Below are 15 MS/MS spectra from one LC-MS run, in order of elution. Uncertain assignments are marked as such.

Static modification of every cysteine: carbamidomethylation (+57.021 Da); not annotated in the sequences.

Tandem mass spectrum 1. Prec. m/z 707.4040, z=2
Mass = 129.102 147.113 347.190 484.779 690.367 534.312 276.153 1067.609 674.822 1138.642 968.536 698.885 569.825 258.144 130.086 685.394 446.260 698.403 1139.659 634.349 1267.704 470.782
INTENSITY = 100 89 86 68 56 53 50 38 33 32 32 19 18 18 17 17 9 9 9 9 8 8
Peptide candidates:
* TKDRAPSVLVAEK [90%]
Mass error: -3.7 ppm
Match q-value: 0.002
Neutral mass: 1412.793 Da
Fragment ions: y1-H2O (129.102), y1 (147.113), y3 (347.190), b9++ (484.779), b10++ (534.312), y2 (276.153), b10 (1067.609), b11 (1138.642), b9 (968.536), parent-NH3++ (698.885), b11++ (569.825), y2-H2O (258.144), y1-NH3 (130.086), y4 (446.260), parent-H2O++ (698.403), b12++ (634.349), b12 (1267.704)

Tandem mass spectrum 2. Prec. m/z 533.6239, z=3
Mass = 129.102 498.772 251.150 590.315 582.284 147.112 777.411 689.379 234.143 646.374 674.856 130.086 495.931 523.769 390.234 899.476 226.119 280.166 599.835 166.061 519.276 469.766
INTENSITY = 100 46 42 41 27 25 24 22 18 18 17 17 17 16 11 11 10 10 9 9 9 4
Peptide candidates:
* LHTKDNLMEELKK [90%]
Mass error: +0.1 ppm
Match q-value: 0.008
Neutral mass: 1597.850 Da
Fragment ions: y1-H2O (129.102), b2 (251.150), y1 (147.112), y6 (777.411), y5 (646.374), y11++ (674.856), y1-NH3 (130.086)

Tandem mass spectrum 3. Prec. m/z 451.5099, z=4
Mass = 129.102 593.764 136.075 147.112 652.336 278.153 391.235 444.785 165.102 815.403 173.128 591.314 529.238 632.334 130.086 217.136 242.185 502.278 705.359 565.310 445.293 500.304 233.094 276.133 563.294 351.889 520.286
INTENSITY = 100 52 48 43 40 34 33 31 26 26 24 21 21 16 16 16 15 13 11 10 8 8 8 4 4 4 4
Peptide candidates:
* IKQLKPYQVNAELMK [99%]
Mass error: -1.1 ppm
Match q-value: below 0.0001
Neutral mass: 1802.010 Da
Fragment ions: y1-H2O (129.102), Y immonium (136.075), y1 (147.112), y11-NH3++ (652.336), y2 (278.153), y3 (391.235), y5 (591.314), y1-NH3 (130.086), b2 (242.185), y6 (705.359), b8++ (500.304), y4 (520.286)

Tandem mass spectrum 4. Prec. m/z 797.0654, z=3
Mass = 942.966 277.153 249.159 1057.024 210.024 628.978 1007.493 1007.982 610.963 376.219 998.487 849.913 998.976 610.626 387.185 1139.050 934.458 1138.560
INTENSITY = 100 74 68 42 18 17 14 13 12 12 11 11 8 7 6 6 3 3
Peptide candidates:
* IYVEPENIDKCDHAMVSLKK [30%]
* IYVEPENLDKCDHAMVSLKK [30%]
Neutral mass: 2388.174 Da
Fragment ions, taking the likeliest candidate: y16++ (942.966), b2 (277.153), a2 (249.159), y18++ (1057.024), y17++ (1007.493), b3 (376.219), y17-H2O++ (998.487), y17-NH3++ (998.976), y16-NH3++ (934.458), y19++ (1138.560)

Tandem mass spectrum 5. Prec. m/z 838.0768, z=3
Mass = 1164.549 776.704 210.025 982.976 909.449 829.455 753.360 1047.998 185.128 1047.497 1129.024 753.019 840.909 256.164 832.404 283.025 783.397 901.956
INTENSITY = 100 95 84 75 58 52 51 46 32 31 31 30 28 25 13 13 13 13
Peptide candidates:
* AIAYEFHDYKTQGIDRDSLNR [90%]
Mass error: -2.3 ppm
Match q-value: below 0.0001
Neutral mass: 2511.209 Da
Fragment ions: y19++ (1164.549), y19+++ (776.704), y16++ (982.976), y15++ (909.449), y18+++ 13C (753.360), y17++ 13C (1047.998), b2 (185.128), y17++ (1047.497), y18++ (1129.024), y18+++ (753.019), y14++ (840.909), b3 (256.164), b7 (832.404), y13++ (783.397)

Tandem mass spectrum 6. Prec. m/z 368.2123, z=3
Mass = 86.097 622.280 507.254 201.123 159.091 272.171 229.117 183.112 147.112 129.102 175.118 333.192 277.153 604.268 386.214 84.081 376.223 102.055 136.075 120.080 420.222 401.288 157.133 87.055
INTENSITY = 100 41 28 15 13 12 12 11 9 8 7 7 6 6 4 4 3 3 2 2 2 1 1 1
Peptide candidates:
* IYVIEVNPR [98%]
Mass error: -2.9 ppm
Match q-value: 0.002
Neutral mass: 1101.615 Da
Fragment ions: L/I immonium (86.097), internal EV-CO (201.123), y2 (272.171), internal EV (229.117), y1 (175.118), b2 (277.153), y3 (386.214), b3 (376.223), E immonium (102.055), Y immonium (136.075), N immonium (87.055)

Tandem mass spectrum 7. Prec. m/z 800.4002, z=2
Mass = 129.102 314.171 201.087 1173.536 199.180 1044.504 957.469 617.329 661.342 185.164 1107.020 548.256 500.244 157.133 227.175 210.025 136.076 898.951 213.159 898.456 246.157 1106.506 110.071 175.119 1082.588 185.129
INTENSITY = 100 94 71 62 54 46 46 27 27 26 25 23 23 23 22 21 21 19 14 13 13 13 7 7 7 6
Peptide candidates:
* AELIESPDQPEMLK [90%]
Mass error: -0.2 ppm
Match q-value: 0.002
Neutral mass: 1598.786 Da
Fragment ions: y1-H2O (129.102), b3 (314.171), b2 (201.087), y10 (1173.536), internal LI-CO (199.180), y9 (1044.504), y8 (957.469), y5 (617.329), internal LI (227.175)

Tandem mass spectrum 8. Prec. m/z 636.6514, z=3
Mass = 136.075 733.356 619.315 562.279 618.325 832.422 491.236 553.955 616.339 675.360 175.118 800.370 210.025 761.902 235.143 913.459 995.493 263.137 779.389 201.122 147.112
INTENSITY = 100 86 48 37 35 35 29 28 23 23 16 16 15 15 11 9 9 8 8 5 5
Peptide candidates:
* QVSNLEELYVNGSQTAR [90%]
Mass error: -3.2 ppm
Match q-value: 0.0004
Neutral mass: 1906.932 Da
Fragment ions: Y immonium (136.075), y7 (733.356), y6 (619.315), y8 (832.422), y1 (175.118), b7 (800.370), internal YV-CO (235.143), b8 (913.459), y9 (995.493), internal YV (263.137)

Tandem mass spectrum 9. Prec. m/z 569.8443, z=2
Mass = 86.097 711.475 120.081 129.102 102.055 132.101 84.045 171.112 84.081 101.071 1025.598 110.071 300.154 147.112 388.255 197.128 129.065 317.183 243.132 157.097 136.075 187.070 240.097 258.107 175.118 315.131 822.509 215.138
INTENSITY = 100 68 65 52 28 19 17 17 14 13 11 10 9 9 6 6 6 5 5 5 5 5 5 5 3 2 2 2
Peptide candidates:
* LGEQPLLAGLK [99%]
Mass error: -1.5 ppm
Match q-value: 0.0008
Neutral mass: 1137.674 Da
Fragment ions: L/I immonium (86.097), y7 (711.475), y1-H2O (129.102), E immonium (102.055), E-H2O immonium (84.045), b2 (171.112), K-NH3 immonium (84.081), Q immonium (101.071), y10 (1025.598), b3 (300.154), y1 (147.112), y4 (388.255), internal AG (129.065), internal GE (187.070), internal EQ-H2O (240.097), internal EQ (258.107), internal GEQ (315.131), y8-NH3 (822.509)

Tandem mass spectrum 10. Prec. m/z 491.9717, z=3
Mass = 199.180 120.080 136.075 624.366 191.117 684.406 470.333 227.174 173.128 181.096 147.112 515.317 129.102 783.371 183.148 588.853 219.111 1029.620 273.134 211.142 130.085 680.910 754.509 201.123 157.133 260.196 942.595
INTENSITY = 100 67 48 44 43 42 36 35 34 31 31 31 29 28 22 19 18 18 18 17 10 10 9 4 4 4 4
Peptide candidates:
* ILAFSSTGKVPLLK [70%]
* LLAFSSTGKVPLLK [30%]
Neutral mass: 1472.893 Da
Fragment ions, taking the likeliest candidate: a2 (199.180), F immonium (120.080), y12++ (624.366), internal AF-CO (191.117), y4 (470.333), b2 (227.174), y1 (147.112), y10++ (515.317), y1-H2O (129.102), internal PL-CO (183.148), y11++ (588.853), internal AF (219.111), y10 (1029.620), internal PL (211.142), y1-NH3 (130.085), y13++ (680.910), y7 (754.509), y2 (260.196), y9 (942.595)

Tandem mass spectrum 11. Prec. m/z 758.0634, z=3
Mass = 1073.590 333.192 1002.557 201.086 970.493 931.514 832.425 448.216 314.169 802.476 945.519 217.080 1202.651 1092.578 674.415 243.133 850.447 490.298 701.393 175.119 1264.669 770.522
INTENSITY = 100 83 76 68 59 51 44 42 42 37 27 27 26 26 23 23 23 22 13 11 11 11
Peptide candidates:
* TDLDKGAHGITAFIVERDWK [90%]
Mass error: +1.6 ppm
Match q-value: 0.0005
Neutral mass: 2271.168 Da
Fragment ions: y2 (333.192), b18++ (970.493), y6 (832.425), y3 (448.216), y7 (945.519), b2 (217.080), y8 (1092.578), y15++ (850.447), y10 (1264.669)

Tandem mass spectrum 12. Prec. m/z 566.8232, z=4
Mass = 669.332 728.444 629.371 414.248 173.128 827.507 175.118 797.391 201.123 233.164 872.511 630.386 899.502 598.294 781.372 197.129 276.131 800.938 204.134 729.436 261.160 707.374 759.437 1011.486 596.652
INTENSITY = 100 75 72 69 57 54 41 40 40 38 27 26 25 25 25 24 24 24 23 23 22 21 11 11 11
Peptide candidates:
* LSLEGLHDFQAIIVVSKPAAR [45%]
* LSLEGLHDFQAILVVSKPAAR [45%]
Neutral mass: 2263.264 Da
Fragment ions, taking the likeliest candidate: y7 (728.444), y6 (629.371), y4 (414.248), a2 (173.128), y8 (827.507), y1 (175.118), b2 (201.123), internal FQ (276.131)

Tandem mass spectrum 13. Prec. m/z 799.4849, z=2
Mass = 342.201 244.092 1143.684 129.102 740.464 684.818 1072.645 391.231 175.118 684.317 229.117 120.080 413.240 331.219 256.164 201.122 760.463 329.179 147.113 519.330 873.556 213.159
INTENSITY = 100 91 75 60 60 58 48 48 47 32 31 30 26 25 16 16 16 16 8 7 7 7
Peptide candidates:
* LDLLAAQLLQKPFK [99%]
Mass error: -3.2 ppm
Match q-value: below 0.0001
Neutral mass: 1596.955 Da
Fragment ions: b3 (342.201), y10 (1143.684), y1-H2O (129.102), y9 (1072.645), y3 (391.231), b2 (229.117), F immonium (120.080), internal DLLA (413.240), internal LAA (256.164), a2 (201.122), y6 (760.463), y1 (147.113), y4 (519.330), y7 (873.556)

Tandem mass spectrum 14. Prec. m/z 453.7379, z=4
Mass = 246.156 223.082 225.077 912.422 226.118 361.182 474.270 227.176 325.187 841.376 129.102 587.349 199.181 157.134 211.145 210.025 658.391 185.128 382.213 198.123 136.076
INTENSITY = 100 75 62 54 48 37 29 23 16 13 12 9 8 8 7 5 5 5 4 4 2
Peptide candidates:
* FAAHDDIAALEALIDAR [90%]
Mass error: +0.6 ppm
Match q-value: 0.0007
Neutral mass: 1810.922 Da
Fragment ions: y2 (246.156), b9 (912.422), y3 (361.182), y4 (474.270), internal LI (227.176), b8 (841.376), y5 (587.349), internal LI-CO (199.181), internal IA-CO (157.134), y6 (658.391), internal IA (185.128)

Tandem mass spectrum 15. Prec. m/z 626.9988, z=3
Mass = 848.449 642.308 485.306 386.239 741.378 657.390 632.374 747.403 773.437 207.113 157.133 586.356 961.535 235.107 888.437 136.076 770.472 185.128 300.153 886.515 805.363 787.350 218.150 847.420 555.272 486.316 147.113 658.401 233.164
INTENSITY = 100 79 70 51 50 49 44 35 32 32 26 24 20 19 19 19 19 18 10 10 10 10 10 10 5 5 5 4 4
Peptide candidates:
* LADFGVDSLITDFPGLAK [99%]
Mass error: -1.5 ppm
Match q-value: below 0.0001
Neutral mass: 1877.975 Da
Fragment ions: y8 (848.449), y5 (485.306), y6 (632.374), y7 (747.403), a2 (157.133), y9 (961.535), b2 (185.128), b3 (300.153), b8 (805.363), y2 (218.150), y1 (147.113)

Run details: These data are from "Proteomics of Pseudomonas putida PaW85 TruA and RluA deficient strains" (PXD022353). Source organism: Pseudomonas putida KT2440. Conditions of this sample: strain: PaW85 (KT2440 isogenic); material: whole cells; genotype: rluA deletion; medium: M9 glucose + casamino acids; time: mid-log phase. The peptides result from digestion with trypsin. Run on LTQ Orbitrap XL.